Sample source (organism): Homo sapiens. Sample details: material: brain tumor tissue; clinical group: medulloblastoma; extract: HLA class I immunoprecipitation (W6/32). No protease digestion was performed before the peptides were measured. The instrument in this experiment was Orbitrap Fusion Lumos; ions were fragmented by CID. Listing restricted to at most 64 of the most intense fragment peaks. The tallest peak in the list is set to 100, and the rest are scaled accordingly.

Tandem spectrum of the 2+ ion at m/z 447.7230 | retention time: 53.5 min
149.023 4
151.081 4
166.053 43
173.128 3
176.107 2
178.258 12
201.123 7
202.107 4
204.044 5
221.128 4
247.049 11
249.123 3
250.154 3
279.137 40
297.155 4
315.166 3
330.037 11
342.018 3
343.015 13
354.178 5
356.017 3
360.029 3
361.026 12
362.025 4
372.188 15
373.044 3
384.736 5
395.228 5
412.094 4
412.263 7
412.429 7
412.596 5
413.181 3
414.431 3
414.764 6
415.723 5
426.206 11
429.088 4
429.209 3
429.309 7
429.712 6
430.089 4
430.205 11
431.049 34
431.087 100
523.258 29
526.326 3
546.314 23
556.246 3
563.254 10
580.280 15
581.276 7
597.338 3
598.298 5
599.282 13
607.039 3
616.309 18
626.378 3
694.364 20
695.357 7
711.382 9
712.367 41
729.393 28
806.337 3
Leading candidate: VTNGPFIM[Oxidation]
Confidence: almost certain
Other possibilities: none
Mods: oxidation on M8
Molecular formula: C40H63N9O12S
Matched intensity: 42%
Bond coverage: 6 of 7
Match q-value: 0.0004
Protein match: Polypyrimidine tract-binding protein 1 (PTBP1, P26599)
Protein positions: 24-31
Taxon: Homo sapiens
Measured neutral mass: 893.431 Da
Order not fixed by the main ion series: V1-T2
Interpreted peaks:
166.053  y1
173.128  a2
201.123  b2
279.137  y2
297.155  b3-H2O
315.166  b3
354.178  b4-H2O
372.188  b4
415.723  precursor-CH4SO++
426.206  y3
523.258  y4
580.280  y5
598.298  b6-H2O
599.282  b6-NH3
616.309  b6
711.382  b7-H2O
712.367  b7-NH3
729.393  b7